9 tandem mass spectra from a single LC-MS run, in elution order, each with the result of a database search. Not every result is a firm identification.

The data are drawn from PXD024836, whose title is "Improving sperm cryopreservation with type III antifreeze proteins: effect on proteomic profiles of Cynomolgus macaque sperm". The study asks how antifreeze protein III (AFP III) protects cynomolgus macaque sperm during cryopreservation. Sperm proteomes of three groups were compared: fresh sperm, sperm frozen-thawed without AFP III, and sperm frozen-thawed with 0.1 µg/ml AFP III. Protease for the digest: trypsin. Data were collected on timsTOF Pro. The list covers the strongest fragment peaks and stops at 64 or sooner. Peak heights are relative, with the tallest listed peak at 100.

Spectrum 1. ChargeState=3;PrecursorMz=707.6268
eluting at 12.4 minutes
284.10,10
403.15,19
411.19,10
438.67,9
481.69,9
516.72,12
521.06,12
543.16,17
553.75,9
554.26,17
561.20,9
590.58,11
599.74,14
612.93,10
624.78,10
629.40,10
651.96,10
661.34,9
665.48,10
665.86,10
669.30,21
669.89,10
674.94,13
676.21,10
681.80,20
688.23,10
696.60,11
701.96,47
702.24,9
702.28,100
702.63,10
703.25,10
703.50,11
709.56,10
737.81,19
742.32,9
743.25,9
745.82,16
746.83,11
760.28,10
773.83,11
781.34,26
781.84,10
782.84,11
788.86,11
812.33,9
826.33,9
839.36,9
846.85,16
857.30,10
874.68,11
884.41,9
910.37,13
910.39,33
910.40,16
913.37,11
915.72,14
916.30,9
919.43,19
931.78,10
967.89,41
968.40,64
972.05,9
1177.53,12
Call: WDEEAQDAAGEEEKEQEK (0.90)
Peak annotations: {"y17^2 13C": 968.40, "precursor-NH3^3": 701.96, "y17^2": 967.89, "y16^2": 910.39, "y14^2": 781.34, "y12^2": 681.80, "y7": 919.43, "a3": 403.15, "y13^2": 745.82, "b2-H2O": 284.10, "y5": 661.34}

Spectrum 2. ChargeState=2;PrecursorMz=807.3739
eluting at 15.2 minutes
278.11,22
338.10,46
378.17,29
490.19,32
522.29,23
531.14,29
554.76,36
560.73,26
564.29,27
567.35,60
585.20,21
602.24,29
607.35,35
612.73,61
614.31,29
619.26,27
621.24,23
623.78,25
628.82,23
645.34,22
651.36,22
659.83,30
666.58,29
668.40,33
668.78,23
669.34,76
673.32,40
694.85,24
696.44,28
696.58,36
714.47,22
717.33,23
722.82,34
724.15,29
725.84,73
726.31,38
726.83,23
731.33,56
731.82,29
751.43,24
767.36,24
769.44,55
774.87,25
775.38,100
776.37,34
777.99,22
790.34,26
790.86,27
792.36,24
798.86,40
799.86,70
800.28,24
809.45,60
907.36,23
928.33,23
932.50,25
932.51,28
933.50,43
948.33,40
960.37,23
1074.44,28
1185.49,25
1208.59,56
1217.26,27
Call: YNQEM(+15.99)YTTHGLIK (0.99)
Peak annotations: {"precursor-CH4SO^2": 775.38, "y12^2": 725.84, "b10-NH3^2": 612.73, "y5": 567.35, "y10": 1208.59, "y7": 769.44, "precursor-NH3^2": 798.86, "y6": 668.40, "y11-H2O^2": 659.83, "a3": 378.17, "y8": 932.51, "y7-H2O": 751.43, "b7-H2O": 928.33, "b11-H2O^2": 668.78, "y12-NH3^2": 717.33, "b10^2": 621.24, "b2": 278.11}

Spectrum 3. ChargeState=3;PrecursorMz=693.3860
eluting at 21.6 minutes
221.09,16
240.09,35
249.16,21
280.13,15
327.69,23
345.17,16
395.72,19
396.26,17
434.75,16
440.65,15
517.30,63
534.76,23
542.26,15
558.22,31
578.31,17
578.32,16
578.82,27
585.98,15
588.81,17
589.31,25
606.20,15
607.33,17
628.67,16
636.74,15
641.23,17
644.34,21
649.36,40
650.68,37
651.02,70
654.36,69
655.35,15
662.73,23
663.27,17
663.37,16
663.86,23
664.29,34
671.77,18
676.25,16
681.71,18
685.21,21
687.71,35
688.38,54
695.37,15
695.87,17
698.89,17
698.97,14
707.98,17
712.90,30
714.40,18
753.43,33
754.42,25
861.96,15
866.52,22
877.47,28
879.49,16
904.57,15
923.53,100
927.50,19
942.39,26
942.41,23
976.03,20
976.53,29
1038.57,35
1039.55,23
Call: KPVNLHTIHDGIVHTIQR (0.90)
Peak annotations: {"y8": 923.53, "y5": 654.36, "y4": 517.30, "y9": 1038.57, "precursor-NH3^3": 687.71, "y6": 753.43, "b13^2": 712.90, "y15^2": 877.47, "b12^2 13C": 663.86, "y5^2": 327.69, "y7": 866.52, "b7^2": 395.72, "y12^2 13C": 695.87, "b10^2": 578.31, "b16-H2O^2": 879.49, "b12^2": 663.37, "y12^2": 695.37}

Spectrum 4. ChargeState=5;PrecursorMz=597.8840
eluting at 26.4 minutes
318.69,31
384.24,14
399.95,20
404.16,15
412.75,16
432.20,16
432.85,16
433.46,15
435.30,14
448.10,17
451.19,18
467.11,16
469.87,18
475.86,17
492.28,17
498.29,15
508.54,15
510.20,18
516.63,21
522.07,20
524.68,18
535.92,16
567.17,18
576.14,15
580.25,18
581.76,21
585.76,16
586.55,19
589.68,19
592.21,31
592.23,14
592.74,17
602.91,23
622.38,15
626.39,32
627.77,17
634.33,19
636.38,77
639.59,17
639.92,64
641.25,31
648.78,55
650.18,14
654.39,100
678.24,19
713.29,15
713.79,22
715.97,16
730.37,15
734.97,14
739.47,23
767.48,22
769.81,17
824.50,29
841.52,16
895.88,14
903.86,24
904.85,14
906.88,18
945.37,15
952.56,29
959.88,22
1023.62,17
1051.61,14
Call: IRPISSIGQVQSYMEHHC(+57.02)NNSTDRR (0.90)
Peak annotations: {"b6": 654.39, "b6-H2O": 636.38, "y10^2": 648.78, "a6": 626.39, "b6-H2O^2": 318.69, "b9": 952.56, "b8": 824.50, "y14^2": 903.86, "y14^3": 602.91, "y11^2 13C": 713.79, "b7": 767.48, "y5": 634.33, "y9^2": 580.25, "int. QSYM": 510.20, "y11^3": 475.86, "y12-H2O^2": 769.81, "a10": 1023.62, "b8^2": 412.75, "y10^3": 432.85, "y11^2": 713.29, "y6-H2O": 730.37, "int. EHH": 404.16, "int. PISSI": 498.29, "b7^2": 384.24, "b10": 1051.61}

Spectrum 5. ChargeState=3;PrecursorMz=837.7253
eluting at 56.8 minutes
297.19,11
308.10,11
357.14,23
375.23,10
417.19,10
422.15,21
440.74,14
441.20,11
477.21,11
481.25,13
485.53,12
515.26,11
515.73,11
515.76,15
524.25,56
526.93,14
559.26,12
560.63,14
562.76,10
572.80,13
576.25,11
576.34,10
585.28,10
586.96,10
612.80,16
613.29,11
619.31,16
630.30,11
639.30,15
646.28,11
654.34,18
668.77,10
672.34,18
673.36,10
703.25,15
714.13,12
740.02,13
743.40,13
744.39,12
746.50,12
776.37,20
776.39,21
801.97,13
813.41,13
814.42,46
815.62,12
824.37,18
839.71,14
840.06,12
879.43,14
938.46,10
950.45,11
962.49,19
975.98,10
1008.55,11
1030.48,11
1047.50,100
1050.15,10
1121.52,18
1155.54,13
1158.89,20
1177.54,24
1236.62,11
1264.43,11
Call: LASGETLAAFC(+57.02)LTEPSSGSDAASIR (0.90)
Peak annotations: {"y11": 1047.50, "y11^2": 524.25, "b9": 814.42, "y8": 776.37, "b7-H2O": 654.34, "b11": 1121.52, "y13^2": 639.30, "y10": 950.45, "y11-NH3^2": 515.73, "y3": 375.23}

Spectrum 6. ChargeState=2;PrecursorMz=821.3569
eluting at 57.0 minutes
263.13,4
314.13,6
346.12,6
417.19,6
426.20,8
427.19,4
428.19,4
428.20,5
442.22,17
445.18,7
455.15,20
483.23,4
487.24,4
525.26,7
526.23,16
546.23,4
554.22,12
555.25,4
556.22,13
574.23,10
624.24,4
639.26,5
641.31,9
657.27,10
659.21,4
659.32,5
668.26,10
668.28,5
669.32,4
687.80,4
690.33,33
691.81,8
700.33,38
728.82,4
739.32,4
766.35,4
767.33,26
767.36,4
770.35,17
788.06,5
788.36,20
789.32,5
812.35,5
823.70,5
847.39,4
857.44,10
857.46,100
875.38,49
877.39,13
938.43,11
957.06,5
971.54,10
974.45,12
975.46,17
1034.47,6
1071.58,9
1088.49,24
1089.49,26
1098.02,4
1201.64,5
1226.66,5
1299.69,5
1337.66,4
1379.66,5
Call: (-17.03)-QMPDVNVSWDGEGPK (0.99)
Peak annotations: {"y8": 875.38, "y13^2": 700.33, "y10 13C": 1089.49, "b7": 767.33, "y10": 1088.49, "b4": 455.15, "y7": 788.36, "a5": 526.23, "y9": 974.45, "b5": 554.22, "b6": 668.26, "y13-NH3^2": 691.81, "precursor-H2O^2": 812.35, "y5": 487.24}

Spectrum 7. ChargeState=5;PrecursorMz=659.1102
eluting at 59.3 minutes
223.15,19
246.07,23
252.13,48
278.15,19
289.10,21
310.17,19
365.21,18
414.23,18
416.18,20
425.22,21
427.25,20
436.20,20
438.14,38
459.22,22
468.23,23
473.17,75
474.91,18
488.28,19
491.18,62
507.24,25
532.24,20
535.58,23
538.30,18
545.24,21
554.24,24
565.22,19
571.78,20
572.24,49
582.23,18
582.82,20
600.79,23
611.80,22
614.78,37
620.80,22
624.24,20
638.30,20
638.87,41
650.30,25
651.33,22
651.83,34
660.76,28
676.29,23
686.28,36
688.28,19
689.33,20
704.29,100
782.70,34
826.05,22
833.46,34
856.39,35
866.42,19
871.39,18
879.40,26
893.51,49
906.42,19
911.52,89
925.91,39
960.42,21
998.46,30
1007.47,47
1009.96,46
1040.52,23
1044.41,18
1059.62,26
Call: QC(+57.02)TTVNLEDLVVAHHEMGHIQYFMQYK (0.90)
Peak annotations: {"b6": 704.29, "b4-H2O": 473.17, "b4": 491.18, "b5-H2O": 572.24, "y7": 1007.47, "y16^2": 1009.96, "b6-H2O": 686.28, "y13^2": 856.39, "y19^3": 782.70, "y6": 879.40, "y9-NH3^2": 620.80, "y15^2": 960.42, "b2": 289.10, "int. DLVV": 427.25, "y2": 310.17, "b9-NH3": 1044.41}

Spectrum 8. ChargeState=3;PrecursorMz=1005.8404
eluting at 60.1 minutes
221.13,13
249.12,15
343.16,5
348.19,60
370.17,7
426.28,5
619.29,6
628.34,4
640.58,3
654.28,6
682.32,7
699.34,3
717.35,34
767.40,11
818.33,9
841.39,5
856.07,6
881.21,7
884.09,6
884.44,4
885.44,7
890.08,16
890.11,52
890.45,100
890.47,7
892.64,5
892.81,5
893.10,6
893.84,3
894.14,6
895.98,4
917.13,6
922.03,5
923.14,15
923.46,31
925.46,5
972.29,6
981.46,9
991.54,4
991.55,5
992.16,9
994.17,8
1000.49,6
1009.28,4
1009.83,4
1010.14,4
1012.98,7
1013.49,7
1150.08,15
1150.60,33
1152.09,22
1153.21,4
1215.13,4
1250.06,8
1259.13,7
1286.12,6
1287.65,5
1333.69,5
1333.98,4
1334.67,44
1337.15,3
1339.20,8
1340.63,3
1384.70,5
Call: TFVPGSQPGEFTLGNIQNHPGLTSYVVR (0.60) / other (0.40)
Peak annotations: {"y25^3 13C": 890.45, "b3": 348.19, "y25^3": 890.11, "y25^2": 1334.67, "b7": 717.35, "y21^2": 1150.08, "b2": 249.12, "y26^3": 923.14, "a2": 221.13, "b19^2": 1012.98, "int. PGSQ": 370.17, "b10": 1000.49, "y24^2": 1286.12, "y9": 991.55, "b7-H2O": 699.34}

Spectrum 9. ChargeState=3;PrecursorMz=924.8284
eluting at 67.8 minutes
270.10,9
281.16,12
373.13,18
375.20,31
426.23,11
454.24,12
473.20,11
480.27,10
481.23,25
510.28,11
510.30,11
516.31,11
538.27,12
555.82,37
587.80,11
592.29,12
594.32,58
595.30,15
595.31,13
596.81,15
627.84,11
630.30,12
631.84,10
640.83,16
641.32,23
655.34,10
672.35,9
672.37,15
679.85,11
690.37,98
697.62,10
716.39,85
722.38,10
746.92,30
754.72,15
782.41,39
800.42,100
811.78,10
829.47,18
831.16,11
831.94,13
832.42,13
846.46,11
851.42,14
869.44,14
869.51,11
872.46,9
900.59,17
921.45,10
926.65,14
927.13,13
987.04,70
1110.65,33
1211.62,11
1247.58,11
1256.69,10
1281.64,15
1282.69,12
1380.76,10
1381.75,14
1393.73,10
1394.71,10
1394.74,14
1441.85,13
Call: QSPIVFQPPSQALPGDPALLPGQSVTK (0.90)
Peak annotations: {"b7": 800.42, "y14^2": 690.37, "y7": 716.39, "y20^2": 987.04, "int. PPSQAL": 594.32, "b7-H2O": 782.41, "y11^2": 555.82, "y11": 1110.65, "int. VFQ": 375.20, "y15^2": 746.92, "int. PPSQA": 481.23, "y8": 829.47, "b6": 672.37, "y13": 1282.69, "b4": 426.23, "y17^2": 846.46, "b6-NH3": 655.34, "b13": 1393.73}